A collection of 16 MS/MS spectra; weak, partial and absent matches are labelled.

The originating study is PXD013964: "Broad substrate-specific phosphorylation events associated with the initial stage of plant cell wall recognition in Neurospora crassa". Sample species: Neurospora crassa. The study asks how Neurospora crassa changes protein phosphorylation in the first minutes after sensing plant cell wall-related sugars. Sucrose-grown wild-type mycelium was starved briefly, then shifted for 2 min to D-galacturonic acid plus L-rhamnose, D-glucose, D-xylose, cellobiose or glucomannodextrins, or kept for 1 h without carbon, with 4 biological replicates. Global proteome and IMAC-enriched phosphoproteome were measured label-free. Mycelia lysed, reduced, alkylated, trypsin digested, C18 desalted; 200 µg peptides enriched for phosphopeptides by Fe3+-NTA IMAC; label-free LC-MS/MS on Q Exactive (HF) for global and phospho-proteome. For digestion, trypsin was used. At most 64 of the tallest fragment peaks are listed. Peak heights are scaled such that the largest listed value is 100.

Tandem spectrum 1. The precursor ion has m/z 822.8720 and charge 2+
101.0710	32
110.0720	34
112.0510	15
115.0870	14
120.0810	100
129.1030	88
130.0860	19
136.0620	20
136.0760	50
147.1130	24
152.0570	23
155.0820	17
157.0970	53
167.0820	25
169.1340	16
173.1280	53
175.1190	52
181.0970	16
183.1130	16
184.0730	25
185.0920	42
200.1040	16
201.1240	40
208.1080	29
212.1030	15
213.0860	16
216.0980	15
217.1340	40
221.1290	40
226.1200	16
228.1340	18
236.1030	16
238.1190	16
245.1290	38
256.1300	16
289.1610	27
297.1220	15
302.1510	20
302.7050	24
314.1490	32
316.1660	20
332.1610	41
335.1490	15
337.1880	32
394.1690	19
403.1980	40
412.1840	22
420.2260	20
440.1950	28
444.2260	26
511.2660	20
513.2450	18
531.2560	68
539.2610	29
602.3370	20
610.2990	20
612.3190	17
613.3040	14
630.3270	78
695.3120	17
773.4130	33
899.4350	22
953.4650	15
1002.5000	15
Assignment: SPFAQVPGTSS(ph)PFGVS (40%); SPFAQVPGTSSPFGVS(ph) (10%); SPFAQVPGTS(ph)SPFGVS (5%)
Localization is not certain.
Fragment matches (best match):
m/z 185.09: b2
m/z 332.16: b3
m/z 403.20: b4
m/z 531.26: b5
m/z 630.33: b6
m/z 167.08: b2-H2O
m/z 314.15: b3-H2O
m/z 513.25: b5-H2O
m/z 612.32: b6-H2O
m/z 613.30: b6-NH3
m/z 157.10: a2
m/z 238.12: int(PGT-H2O)
m/z 256.13: int(PGT)
m/z 302.15: int(PFG)
m/z 316.17: int(PFA)
m/z 444.23: int(PFAQ)
m/z 101.07: imm Q
m/z 120.08: imm F

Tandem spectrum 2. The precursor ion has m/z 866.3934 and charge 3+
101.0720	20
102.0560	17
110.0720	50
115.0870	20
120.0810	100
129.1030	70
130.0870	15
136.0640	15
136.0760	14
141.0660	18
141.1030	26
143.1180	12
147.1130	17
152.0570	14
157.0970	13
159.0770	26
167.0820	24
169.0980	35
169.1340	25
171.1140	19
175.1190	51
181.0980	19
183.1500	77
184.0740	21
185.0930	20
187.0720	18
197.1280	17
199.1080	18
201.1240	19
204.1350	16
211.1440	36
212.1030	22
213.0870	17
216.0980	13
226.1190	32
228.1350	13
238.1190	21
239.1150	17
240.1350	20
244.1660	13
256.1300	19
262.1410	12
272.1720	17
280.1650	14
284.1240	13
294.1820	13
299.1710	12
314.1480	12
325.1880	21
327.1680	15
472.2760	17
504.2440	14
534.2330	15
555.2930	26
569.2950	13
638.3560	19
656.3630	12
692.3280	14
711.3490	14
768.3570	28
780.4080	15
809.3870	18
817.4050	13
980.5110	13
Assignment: HTSAASGVGVFTPN(deam)GS(ph)NFQPSPIDK at M+1 (25%)
Fragment matches:
m/z 147.11: y1
m/z 262.14: y2
m/z 472.28: y4
m/z 656.36: y6
m/z 239.12: b2
m/z 711.35: b8
m/z 768.36: b9
m/z 129.10: y1-H2O
m/z 130.09: y1-NH3
m/z 638.36: y6-H2O
m/z 692.33: y13-H3PO4²⁺
m/z 216.10: int(ASG)
m/z 101.07: imm Q
m/z 110.07: imm H
m/z 120.08: imm F

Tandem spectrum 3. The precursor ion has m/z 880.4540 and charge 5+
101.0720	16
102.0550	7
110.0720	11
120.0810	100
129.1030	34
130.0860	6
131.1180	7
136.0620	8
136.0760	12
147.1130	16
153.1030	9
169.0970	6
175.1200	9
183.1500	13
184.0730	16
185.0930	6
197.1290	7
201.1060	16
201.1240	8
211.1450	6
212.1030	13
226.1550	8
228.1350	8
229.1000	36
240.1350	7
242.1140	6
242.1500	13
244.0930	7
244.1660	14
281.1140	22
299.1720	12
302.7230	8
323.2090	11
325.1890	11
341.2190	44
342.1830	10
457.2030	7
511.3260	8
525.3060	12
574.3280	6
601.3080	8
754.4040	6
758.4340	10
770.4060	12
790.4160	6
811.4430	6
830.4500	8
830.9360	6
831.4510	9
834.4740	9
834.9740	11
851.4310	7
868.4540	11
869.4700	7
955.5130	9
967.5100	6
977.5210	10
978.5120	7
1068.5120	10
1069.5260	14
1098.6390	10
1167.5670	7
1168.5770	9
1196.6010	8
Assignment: LQGLVNENVQPMLPNLSELGAKPPQRPVT(ph)PPKAPT(ph)PSPPK at M+1 (60%); LQGLVNENVQPMLPN(deam)LSELGAKPPQRPVT(ph)PPKAPT(ph)PSPPK (20%)
A deamidated peptide is hard to tell from a heavier isotope of the unmodified one.
Fragment matches (best match):
m/z 147.11: y1
m/z 244.17: y2
m/z 341.22: y3
m/z 525.31: y5
m/z 1196.60: y11
m/z 242.15: b2
m/z 299.17: b3
m/z 511.33: b5
m/z 754.40: b7
m/z 868.45: b8
m/z 129.10: y1-H2O
m/z 130.09: y1-NH3
m/z 226.16: y2-H2O
m/z 323.21: y3-H2O
m/z 1098.64: y11-H3PO4
m/z 977.52: y18-H3PO4²⁺
m/z 851.43: b8-NH3
m/z 325.19: int(VQP)
m/z 342.18: int(PML)
m/z 457.20: int(VNEN)
m/z 101.07: imm Q
m/z 102.06: imm E

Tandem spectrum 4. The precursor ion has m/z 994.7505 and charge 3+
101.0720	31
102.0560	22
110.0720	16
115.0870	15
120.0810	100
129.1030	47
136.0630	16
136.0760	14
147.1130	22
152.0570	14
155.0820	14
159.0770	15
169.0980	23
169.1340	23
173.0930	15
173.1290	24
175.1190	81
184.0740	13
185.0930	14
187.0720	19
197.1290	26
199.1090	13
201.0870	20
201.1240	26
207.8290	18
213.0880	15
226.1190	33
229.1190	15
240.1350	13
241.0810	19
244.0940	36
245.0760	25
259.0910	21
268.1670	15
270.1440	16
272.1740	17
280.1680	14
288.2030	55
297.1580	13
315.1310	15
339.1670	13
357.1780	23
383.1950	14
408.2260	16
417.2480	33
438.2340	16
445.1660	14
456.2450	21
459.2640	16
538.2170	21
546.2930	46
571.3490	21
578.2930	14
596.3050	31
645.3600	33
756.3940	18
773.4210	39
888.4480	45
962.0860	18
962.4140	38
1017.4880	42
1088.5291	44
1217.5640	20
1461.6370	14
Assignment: TSVS(ph)VGT(ph)PVADQFADEEAEDQVEELR at M+1 (45%); TS(ph)VSVGT(ph)PVADQFADEEAEDQVEELR at M+1 (40%); T(ph)SVSVGT(ph)PVADQFADEEAEDQVEELR at M+1 (15%)
Localization is not certain.
Fragment matches (best match):
m/z 175.12: y1
m/z 288.20: y2
m/z 417.25: y3
m/z 546.29: y4
m/z 645.36: y5
m/z 773.42: y6
m/z 888.45: y7
m/z 1017.49: y8
m/z 1088.53: y9
m/z 1217.56: y10
m/z 1461.64: y12
m/z 756.39: y6-NH3
m/z 270.14: b3-H2O
m/z 357.18: b4-H3PO4
m/z 456.25: b5-H3PO4
m/z 268.17: int(PVA)
m/z 315.13: int(ADQ)
m/z 383.20: int(PVAD)
m/z 101.07: imm Q
m/z 102.06: imm E
m/z 120.08: imm F

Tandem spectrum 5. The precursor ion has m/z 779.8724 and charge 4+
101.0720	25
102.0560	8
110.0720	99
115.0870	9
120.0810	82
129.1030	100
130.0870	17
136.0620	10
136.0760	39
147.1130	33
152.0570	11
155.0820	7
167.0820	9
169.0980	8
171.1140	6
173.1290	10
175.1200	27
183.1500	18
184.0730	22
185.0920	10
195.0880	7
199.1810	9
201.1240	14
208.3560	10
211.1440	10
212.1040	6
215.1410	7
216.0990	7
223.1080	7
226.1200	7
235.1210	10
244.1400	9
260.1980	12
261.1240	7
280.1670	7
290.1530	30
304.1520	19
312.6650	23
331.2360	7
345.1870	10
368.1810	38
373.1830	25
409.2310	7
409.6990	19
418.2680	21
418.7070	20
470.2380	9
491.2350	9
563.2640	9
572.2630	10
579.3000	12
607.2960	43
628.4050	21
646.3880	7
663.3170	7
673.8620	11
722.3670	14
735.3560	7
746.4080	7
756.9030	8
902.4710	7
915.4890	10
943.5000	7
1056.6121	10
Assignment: SREPHQTYGSLS(ph)TFHGTGAFGTSPISALK at M+2 (25%); SREPHQTYGS(ph)LSTFHGTGAFGTSPISALK at M+2 (20%); SREPHQT(ph)YGSLSTFHGTGAFGTSPISALK at M+2 (20%); SREPHQTYGSLSTFHGTGAFGTS(ph)PISALK at M+2 (15%)
Localization is not certain.
Fragment matches (best match):
m/z 147.11: y1
m/z 260.20: y2
m/z 331.24: y3
m/z 418.27: y4
m/z 628.41: y6
m/z 244.14: b2
m/z 373.18: b3
m/z 470.24: b4
m/z 607.30: b5
m/z 304.15: b5²⁺
m/z 735.36: b6
m/z 368.18: b6²⁺
m/z 418.71: b7²⁺
m/z 572.26: b10²⁺
m/z 129.10: y1-H2O
m/z 130.09: y1-NH3
m/z 201.12: y4-NH3²⁺
m/z 409.70: b7-H2O²⁺
m/z 491.24: b8-H2O²⁺
m/z 563.26: b10-H2O²⁺
m/z 663.32: b12-H3PO4²⁺
m/z 345.19: a3
m/z 579.30: a5
m/z 167.08: int(SP-H2O)
m/z 183.15: int(PI-CO)
m/z 185.09: int(SP)
m/z 195.09: int(HG)
m/z 211.14: int(PI)
m/z 216.10: int(GTG)
m/z 235.12: int(PH)
m/z 101.07: imm Q
m/z 102.06: imm E
m/z 110.07: imm H
m/z 120.08: imm F
m/z 136.08: imm Y

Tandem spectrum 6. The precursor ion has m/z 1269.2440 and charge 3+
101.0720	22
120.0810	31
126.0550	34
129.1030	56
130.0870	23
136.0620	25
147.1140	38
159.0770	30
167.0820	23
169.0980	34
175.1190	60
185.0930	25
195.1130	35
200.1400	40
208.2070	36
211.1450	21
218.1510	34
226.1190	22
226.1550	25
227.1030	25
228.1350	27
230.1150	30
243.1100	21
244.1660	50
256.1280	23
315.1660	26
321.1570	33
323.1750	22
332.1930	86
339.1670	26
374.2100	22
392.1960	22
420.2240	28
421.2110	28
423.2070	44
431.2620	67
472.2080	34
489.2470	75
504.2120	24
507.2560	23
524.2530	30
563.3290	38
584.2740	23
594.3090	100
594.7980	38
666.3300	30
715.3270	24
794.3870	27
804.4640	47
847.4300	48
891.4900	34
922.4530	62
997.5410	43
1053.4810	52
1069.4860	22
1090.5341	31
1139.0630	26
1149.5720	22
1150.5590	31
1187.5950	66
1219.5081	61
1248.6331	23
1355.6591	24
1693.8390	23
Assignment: SAVPPPM(ox)TAAQQMPPPQSPEMAS(ph)GAVEESPLYVNAK at M+2 (15%); SAVPPPM(ox)TAAQQMPPPQS(ph)PEMASGAVEESPLYVNAK at M+2 (15%); SAVPPPM(ox)T(ph)AAQQ(deam)MPPPQSPEMASGAVEESPLYVNAK at M+1 (10%); SAVPPPM(ox)T(ph)AAQ(deam)QMPPPQSPEMASGAVEESPLYVNAK at M+1 (10%)
Fragment matches (best match):
m/z 147.11: y1
m/z 218.15: y2
m/z 332.19: y3
m/z 431.26: y4
m/z 804.46: y7
m/z 891.49: y8
m/z 1149.57: y10
m/z 1248.63: y11
m/z 159.08: b2
m/z 129.10: y1-H2O
m/z 130.09: y1-NH3
m/z 200.14: y2-H2O
m/z 315.17: y3-NH3
m/z 101.07: imm Q

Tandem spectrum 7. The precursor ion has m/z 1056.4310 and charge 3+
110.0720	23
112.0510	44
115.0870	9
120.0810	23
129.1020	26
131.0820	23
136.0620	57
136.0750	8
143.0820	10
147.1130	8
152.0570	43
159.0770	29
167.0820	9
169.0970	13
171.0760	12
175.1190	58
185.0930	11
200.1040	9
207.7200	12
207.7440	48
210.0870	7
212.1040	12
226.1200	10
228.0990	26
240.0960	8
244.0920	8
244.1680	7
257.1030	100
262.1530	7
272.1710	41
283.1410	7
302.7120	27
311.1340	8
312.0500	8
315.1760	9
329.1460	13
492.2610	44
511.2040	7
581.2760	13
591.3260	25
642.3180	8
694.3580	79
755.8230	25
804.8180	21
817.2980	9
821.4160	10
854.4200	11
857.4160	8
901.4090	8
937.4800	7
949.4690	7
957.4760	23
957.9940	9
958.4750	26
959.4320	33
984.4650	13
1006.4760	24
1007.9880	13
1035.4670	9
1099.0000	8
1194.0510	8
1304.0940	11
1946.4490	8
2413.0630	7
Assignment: unassigned

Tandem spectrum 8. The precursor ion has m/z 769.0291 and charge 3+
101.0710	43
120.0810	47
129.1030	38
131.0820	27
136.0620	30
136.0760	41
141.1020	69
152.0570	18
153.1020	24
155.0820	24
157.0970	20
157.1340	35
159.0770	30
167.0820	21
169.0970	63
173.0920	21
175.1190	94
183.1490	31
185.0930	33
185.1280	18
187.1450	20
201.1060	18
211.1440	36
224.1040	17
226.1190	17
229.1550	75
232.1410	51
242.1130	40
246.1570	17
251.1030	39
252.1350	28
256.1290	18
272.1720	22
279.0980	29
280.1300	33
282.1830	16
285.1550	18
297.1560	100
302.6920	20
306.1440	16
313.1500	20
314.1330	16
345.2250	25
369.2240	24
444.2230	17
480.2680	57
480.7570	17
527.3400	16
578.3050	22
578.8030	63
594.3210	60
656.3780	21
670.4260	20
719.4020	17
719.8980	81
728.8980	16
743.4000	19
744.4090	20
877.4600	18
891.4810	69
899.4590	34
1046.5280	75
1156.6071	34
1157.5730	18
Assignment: SATATSFAIGNGPAS(ph)PTVNPHAR at M+1 (85%)
Fragment matches:
m/z 175.12: y1
m/z 246.16: y2
m/z 480.27: y4
m/z 891.48: y8
m/z 159.08: b2
m/z 480.76: y9-H3PO4²⁺
m/z 242.11: b3-H2O
m/z 313.15: b4-H2O
m/z 1157.57: b13-H2O
m/z 131.08: a2
m/z 226.12: int(GPA)
m/z 285.16: int(IGN)
m/z 306.14: int(SFA)
m/z 120.08: imm F

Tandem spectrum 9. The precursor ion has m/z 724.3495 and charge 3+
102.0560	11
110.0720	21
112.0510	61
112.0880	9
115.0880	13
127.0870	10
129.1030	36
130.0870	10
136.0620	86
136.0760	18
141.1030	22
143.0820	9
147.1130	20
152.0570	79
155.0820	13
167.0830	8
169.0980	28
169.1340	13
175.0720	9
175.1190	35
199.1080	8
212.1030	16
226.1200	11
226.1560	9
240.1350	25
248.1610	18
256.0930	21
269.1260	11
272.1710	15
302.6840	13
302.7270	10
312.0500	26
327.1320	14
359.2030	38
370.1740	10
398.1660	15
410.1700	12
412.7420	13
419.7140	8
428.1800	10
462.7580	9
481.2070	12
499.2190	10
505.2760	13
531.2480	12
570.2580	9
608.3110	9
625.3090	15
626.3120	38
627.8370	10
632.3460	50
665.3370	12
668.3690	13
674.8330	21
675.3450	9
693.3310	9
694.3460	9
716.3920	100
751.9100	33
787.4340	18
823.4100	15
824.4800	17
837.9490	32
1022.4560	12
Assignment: AAS(ph)GETAAPAPAAAEPVAERPR at M+1 (98%)
Fragment matches:
m/z 175.12: y1
m/z 272.17: y2
m/z 824.48: y7
m/z 412.74: y7²⁺
m/z 632.35: y12²⁺
m/z 716.39: y14²⁺
m/z 751.91: y15²⁺
m/z 787.43: y16²⁺
m/z 837.95: y17²⁺
m/z 143.08: b2
m/z 212.10: b3-H3PO4
m/z 269.13: b4-H3PO4
m/z 398.17: b5-H3PO4
m/z 499.22: b6-H3PO4
m/z 570.26: b7-H3PO4
m/z 115.09: a2
m/z 240.14: int(AAP)
m/z 102.06: imm E
m/z 112.09: imm R-NH3

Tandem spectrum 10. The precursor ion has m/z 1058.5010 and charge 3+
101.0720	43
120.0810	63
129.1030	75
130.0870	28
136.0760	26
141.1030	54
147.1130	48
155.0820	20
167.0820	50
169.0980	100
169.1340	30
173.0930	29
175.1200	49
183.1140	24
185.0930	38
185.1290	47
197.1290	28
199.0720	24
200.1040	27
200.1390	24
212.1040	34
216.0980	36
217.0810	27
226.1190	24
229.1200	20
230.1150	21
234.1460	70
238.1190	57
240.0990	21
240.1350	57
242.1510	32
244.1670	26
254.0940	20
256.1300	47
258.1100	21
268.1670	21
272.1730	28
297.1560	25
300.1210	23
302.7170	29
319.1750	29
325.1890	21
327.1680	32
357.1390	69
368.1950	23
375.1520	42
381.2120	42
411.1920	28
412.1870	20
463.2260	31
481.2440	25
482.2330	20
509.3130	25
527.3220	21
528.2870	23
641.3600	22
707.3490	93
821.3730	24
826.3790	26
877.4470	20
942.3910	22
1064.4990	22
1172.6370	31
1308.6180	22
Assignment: IAIQTLQNTNPSAAPAAQNNLS(ph)DDDFFSK at M+2 (85%)
Fragment matches:
m/z 147.11: y1
m/z 234.15: y2
m/z 381.21: y3
m/z 528.29: y4
m/z 185.13: b2
m/z 527.32: b5
m/z 129.10: y1-H2O
m/z 130.09: y1-NH3
m/z 256.13: y4-NH3²⁺
m/z 942.39: y8-H3PO4
m/z 509.31: b5-H2O
m/z 101.07: imm Q
m/z 120.08: imm F

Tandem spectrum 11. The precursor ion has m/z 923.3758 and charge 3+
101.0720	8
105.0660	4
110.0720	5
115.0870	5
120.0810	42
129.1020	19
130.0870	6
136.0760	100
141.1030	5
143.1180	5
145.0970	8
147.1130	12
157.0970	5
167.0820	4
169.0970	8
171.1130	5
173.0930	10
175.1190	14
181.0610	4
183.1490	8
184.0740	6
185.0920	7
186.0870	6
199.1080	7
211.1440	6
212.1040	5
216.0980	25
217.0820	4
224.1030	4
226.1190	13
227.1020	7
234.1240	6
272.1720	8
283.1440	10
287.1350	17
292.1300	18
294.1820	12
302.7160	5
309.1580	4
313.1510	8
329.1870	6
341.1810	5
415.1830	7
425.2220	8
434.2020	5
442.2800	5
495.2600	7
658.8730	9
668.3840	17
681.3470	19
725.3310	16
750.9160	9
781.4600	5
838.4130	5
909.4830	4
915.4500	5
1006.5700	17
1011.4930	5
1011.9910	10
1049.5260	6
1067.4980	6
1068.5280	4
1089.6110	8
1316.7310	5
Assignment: AGYFGSNDVDARS(ph)EAGT(ph)AIGAGDMFK at M+1 (45%); AGYFGS(ph)NDVDARSEAGT(ph)AIGAGDMFK at M+1 (30%); AGYFGS(ph)NDVDARS(ph)EAGTAIGAGDMFK at M+1 (15%)
Localization is not certain.
Fragment matches (best match):
m/z 147.11: y1
m/z 294.18: y2
m/z 425.22: y3
m/z 725.33: y7
m/z 838.41: y8
m/z 292.13: b3
m/z 129.10: y1-H2O
m/z 130.09: y1-NH3
m/z 101.07: a2
m/z 186.09: int(GAG)
m/z 120.08: imm F
m/z 136.08: imm Y

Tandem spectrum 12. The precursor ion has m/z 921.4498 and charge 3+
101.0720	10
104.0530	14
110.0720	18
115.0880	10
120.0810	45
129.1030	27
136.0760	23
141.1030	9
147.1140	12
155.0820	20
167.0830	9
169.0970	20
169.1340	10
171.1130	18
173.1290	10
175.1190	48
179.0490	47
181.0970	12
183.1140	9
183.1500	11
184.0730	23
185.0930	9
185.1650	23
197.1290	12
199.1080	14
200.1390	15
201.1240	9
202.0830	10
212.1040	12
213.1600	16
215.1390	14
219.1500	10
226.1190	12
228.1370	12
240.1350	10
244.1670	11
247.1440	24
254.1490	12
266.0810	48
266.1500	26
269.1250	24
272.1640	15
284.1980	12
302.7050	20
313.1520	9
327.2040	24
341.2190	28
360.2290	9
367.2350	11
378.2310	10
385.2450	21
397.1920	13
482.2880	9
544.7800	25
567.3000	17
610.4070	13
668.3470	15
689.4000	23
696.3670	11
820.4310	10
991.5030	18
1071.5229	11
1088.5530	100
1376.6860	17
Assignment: LGLTPNTNS(ph)PGNISNLPGNMSNLSLR at M+1 (50%); LGLTPNTNSPGNIS(ph)NLPGNMSNLSLR at M+1 (30%)
Localization is not certain.
Fragment matches (best match):
m/z 175.12: y1
m/z 689.40: y6
m/z 820.43: y7
m/z 991.50: y9
m/z 1088.55: y10
m/z 544.78: y10²⁺
m/z 171.11: b2
m/z 284.20: b3
m/z 385.25: b4
m/z 1071.52: y10-NH3
m/z 367.24: b4-H2O
m/z 269.13: int(PGN)
m/z 313.15: int(TPN)
m/z 104.05: imm M

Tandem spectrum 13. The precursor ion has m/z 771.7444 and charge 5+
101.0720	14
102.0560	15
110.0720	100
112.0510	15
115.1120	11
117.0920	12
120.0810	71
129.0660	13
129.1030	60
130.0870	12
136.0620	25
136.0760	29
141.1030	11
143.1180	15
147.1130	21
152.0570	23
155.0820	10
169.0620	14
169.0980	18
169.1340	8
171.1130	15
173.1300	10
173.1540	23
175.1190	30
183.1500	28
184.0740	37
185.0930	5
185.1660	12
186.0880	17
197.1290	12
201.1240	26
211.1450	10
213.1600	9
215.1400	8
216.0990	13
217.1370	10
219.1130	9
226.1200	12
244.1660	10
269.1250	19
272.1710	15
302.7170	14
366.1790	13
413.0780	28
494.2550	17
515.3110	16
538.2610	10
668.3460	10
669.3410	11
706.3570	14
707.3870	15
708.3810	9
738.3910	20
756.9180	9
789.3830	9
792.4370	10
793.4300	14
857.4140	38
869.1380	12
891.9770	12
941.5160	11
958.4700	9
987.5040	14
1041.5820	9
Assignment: DIHGSS(ph)PIDHTDVEHSPIDSGPPSAEHTPTTYGYR at M+2 (40%); DIHGS(ph)SPIDHTDVEHSPIDSGPPSAEHTPTTYGYR at M+2 (10%); DIHGSSPIDHTDVEHS(ph)PIDSGPPSAEHTPTTYGYR at M+2 (5%)
Localization is not certain.
Fragment matches (best match):
m/z 175.12: y1
m/z 857.41: y7
m/z 958.47: y8
m/z 366.18: b3
m/z 789.38: b8-H3PO4
m/z 201.12: a2
m/z 102.06: imm E
m/z 110.07: imm H
m/z 136.08: imm Y

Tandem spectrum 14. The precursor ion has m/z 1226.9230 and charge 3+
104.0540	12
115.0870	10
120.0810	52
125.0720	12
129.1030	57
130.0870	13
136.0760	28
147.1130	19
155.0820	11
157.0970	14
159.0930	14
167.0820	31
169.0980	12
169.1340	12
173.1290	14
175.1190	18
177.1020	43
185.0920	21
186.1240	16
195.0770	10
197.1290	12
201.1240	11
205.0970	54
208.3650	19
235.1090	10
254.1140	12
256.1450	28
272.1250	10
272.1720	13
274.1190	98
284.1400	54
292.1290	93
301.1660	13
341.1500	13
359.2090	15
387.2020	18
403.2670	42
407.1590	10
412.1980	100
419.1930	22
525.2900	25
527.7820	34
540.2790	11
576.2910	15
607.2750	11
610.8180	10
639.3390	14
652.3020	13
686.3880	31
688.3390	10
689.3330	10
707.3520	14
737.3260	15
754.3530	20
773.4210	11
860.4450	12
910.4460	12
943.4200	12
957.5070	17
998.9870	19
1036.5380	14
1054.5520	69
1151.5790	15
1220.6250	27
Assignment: GFSLPWQINDGVLGVPSFSPSSSPS(ph)PPSSPADAGKK at M+1 (75%)
Fragment matches:
m/z 147.11: y1
m/z 403.27: y4
m/z 686.39: y7
m/z 773.42: y8
m/z 860.45: y9
m/z 957.51: y10
m/z 1054.55: y11
m/z 527.78: y11²⁺
m/z 205.10: b2
m/z 292.13: b3
m/z 688.34: b6
m/z 129.10: y1-H2O
m/z 130.09: y1-NH3
m/z 1036.54: y11-H2O
m/z 1220.63: y13-H3PO4
m/z 610.82: y13-H3PO4²⁺
m/z 998.99: y21-H3PO4²⁺
m/z 274.12: b3-H2O
m/z 387.20: b4-H2O
m/z 177.10: a2
m/z 157.10: int(GV)
m/z 167.08: int(PS-H2O)
m/z 169.10: int(PA)
m/z 169.13: int(VP-CO)
m/z 173.13: int(SL-CO)
m/z 185.09: int(PS)
m/z 186.12: int(GK)
m/z 197.13: int(VP)
m/z 201.12: int(SL)
m/z 235.11: int(FS)
m/z 256.15: int(PW-CO)
m/z 272.13: int(DGV)
m/z 284.14: int(PW)
m/z 412.20: int(PWQ)
m/z 419.19: int(PSFS)
m/z 540.28: int(PADAGK)
m/z 754.35: int(PWQIND)
m/z 120.08: imm F
m/z 159.09: imm W

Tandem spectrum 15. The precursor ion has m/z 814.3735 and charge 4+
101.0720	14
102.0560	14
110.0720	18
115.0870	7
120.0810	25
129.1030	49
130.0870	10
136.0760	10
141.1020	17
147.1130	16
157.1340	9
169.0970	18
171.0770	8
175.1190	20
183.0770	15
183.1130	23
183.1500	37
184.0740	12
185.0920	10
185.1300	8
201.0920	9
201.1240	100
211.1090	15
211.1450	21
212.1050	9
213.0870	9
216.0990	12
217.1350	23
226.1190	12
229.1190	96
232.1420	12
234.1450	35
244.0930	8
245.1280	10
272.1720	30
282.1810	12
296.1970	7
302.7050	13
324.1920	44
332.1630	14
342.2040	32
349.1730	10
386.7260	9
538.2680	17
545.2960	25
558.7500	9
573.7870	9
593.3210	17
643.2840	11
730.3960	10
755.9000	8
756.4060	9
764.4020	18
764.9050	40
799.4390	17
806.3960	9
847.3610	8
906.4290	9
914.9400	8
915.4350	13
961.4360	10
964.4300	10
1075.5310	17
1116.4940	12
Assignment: QTTS(ph)TSDEN(deam)AKLDSPEIPIAPQQEPHSPR (30%); QTTSTSDENAKLDS(ph)PEIPIAPQQEPHSPR at M+1 (10%); Q(deam)TTS(ph)TSDENAKLDSPEIPIAPQQEPHSPR (5%)
Fragment matches (best match):
m/z 175.12: y1
m/z 272.17: y2
m/z 593.32: y5
m/z 1075.53: y9
m/z 538.27: y9²⁺
m/z 573.79: y10²⁺
m/z 212.11: b2-H2O
m/z 213.09: b2-NH3
m/z 101.07: a1
m/z 102.06: imm E
m/z 110.07: imm H

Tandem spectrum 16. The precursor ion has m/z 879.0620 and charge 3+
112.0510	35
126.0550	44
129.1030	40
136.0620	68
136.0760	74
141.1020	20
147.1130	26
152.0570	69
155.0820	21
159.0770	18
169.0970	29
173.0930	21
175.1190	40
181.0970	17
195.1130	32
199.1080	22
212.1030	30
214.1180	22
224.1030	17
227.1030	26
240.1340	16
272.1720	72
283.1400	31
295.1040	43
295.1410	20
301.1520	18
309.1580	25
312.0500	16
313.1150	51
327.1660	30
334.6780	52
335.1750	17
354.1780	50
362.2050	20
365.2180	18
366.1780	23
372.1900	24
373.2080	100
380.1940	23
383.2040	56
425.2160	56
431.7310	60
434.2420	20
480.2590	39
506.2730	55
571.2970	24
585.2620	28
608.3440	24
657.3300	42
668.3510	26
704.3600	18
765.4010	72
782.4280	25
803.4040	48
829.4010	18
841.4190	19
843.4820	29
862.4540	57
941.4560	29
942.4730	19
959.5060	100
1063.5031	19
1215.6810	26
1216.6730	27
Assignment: TATPNTPASTSNMAS(ph)YPPPPPNGAGR at M+1 (25%); TATPNT(ph)PASTSNMASYPPPPPNGAGR at M+1 (25%); TAT(ph)PNTPASTSNMASYPPPPPNGAGR at M+1 (15%); TATPNTPASTS(ph)NMASYPPPPPNGAGR at M+1 (5%)
Localization is not certain.
Fragment matches (best match):
m/z 175.12: y1
m/z 571.30: y6
m/z 668.35: y7
m/z 334.68: y7²⁺
m/z 765.40: y8
m/z 383.20: y8²⁺
m/z 862.45: y9
m/z 431.73: y9²⁺
m/z 959.51: y10
m/z 480.26: y10²⁺
m/z 173.09: b2
m/z 942.47: y10-NH3
m/z 155.08: b2-H2O
m/z 309.16: int(PPN)
m/z 366.18: int(PPNG)
m/z 136.08: imm Y